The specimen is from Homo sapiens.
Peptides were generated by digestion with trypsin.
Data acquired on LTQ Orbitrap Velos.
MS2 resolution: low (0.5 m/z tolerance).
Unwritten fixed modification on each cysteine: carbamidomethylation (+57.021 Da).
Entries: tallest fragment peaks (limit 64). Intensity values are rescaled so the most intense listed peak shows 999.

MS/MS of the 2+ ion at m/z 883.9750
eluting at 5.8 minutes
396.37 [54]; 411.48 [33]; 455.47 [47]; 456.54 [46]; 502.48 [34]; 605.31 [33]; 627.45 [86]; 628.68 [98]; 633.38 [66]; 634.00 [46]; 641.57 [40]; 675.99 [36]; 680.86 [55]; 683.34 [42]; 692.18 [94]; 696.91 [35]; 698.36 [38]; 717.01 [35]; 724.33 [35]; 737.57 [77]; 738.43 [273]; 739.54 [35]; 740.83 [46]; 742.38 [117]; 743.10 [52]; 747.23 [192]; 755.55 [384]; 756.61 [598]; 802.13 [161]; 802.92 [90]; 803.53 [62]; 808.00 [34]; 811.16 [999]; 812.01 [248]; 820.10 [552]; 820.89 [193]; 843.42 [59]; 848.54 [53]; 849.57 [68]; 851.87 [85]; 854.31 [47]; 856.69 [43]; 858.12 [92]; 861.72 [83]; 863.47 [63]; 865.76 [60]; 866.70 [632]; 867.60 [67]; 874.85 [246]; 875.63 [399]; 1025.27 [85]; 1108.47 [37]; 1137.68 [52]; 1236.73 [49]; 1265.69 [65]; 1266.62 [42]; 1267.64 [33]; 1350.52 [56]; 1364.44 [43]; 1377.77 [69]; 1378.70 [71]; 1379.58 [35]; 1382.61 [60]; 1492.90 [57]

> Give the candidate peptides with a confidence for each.
AGQKGYHHRTEINKK (good)

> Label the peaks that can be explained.
  811.16 b14++ or y13-H2O++
  820.10 y13++
  874.85 precursor-H2O++
  747.23 y12-H2O++ or b13++
  802.13 b14-H2O++
  742.38 b7
  692.18 y11++
  1378.70 b12
  1265.69 b11
  1382.61 y11
  848.54 y14++
  1266.62 b11 iso1
  1379.58 b12 iso1
  724.33 b7-H2O
  502.48 y4
  605.31 b6

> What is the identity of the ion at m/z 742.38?
For m/z 742.38, the assignment is b7: the first 7 residues (AGQKGYH), charge 1+.

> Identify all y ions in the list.
y4, y11, y13 and y14.